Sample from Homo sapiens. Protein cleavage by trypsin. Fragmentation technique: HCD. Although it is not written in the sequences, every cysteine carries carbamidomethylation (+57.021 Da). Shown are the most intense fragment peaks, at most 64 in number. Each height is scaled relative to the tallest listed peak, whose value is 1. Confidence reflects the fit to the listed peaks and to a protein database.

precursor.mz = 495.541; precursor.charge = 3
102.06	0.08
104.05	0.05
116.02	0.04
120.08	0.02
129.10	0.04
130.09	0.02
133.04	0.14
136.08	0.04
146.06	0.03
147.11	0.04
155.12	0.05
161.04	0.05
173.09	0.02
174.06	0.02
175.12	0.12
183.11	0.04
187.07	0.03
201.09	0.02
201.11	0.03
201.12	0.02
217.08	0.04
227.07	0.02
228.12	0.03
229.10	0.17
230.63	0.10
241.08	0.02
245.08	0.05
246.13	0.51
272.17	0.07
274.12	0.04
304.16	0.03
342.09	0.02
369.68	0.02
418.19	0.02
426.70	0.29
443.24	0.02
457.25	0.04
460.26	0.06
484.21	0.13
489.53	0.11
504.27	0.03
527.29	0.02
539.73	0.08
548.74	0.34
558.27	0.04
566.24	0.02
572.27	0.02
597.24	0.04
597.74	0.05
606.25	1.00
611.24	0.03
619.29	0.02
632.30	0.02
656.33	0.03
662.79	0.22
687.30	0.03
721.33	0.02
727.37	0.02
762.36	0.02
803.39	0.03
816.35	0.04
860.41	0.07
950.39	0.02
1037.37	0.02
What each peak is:
175.12,y1
304.16,y2
460.26,y3
230.63,y3^2
369.68,y5^2
426.70,y6^2
484.21,y7^2
548.74,y8^2
606.25,y9^2
662.79,y10^2
274.12,b2
443.24,y3-17
558.27,y4-17
721.33,y5-17
418.19,y6-17^2
950.39,y7-17
539.73,y8-18^2
597.24,y9-18^2
133.04,a1
246.13,a2
489.53,precursor-18^3
217.08,DE-28 internal
227.07,DE-18 internal
245.08,DE internal
102.06,imm E
136.08,imm Y
597.74,y9-18^2 isotope
Putative peptide: CLDEN[Deamidated]NYDRER (probable, 95%); or CLDENN[Deamidated]YDRER (outside chance, 5%)
PTMs: deamidation on N5
Bonds covered: 9 of 10
Protein match: Coiled-coil-helix-coiled-coil-helix domain-containing protein 7 (CHCHD7, Q9BUK0)
Position in protein: 26-36
Organism: Homo sapiens
Measured neutral mass: 1483.601 Da
Order taken from the database: Y7-D8